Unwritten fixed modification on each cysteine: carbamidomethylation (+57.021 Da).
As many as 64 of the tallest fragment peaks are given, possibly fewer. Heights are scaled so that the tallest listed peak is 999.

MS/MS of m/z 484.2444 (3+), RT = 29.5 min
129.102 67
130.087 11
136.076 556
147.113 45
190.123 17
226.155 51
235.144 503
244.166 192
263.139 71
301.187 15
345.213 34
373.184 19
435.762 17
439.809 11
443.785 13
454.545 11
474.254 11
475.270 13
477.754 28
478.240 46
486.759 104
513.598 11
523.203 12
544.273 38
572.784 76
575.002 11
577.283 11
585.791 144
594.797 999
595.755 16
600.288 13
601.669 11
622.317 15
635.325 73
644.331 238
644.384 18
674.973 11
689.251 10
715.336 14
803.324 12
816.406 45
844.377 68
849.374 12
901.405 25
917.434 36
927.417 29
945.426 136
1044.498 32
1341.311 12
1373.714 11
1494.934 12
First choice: YVTDRPSTGETPK
Reliability: high
Elemental formula: C62H99N17O23
Calculated mass: 1449.7100 Da
Precursor error: +1.0 ppm
Share of listed intensity explained: 81%
Cleavages seen: 9 of 12
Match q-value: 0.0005
Measured neutral mass: 1449.711 Da
Peak identities:
129.102 67 y1-H2O
130.087 11 y1-NH3
136.076 556 immonium Y
147.113 45 y1
190.123 17 ?
226.155 51 y2-H2O
235.144 503 a2
244.166 192 y2
263.139 71 b2
301.187 15 ?
345.213 34 y3
373.184 19 int TDR
435.762 17 ?
439.809 11 ?
443.785 13 ?
454.545 11 ?
474.254 11 y4
475.270 13 ?
477.754 28 y9-H2O++
478.240 46 prec-H2O+++
486.759 104 y9++
513.598 11 ?
523.203 12 ?
544.273 38 y10++
572.784 76 ?
575.002 11 ?
577.283 11 ?
585.791 144 y11-H2O++
594.797 999 y11++
595.755 16 ?
600.288 13 ?
601.669 11 ?
622.317 15 ?
635.325 73 ?
644.331 238 y12++
644.384 18 ?
674.973 11 ?
689.251 10 ?
715.336 14 b6-NH3
803.324 12 ?
816.406 45 y8
844.377 68 ?
849.374 12 ?
901.405 25 ?
917.434 36 ?
927.417 29 ?
945.426 136 ?
1044.498 32 ?
1341.311 12 ?
1373.714 11 ?
1494.934 12 ?

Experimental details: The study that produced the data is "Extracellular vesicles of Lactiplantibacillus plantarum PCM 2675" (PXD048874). Recorded for this sample: organism: Lactiplantibacillus plantarum; strain: PCM 2675; material: extracellular vesicles; medium: MRS agar. Protease: trypsin. Acquisition was done on Q Exactive HF.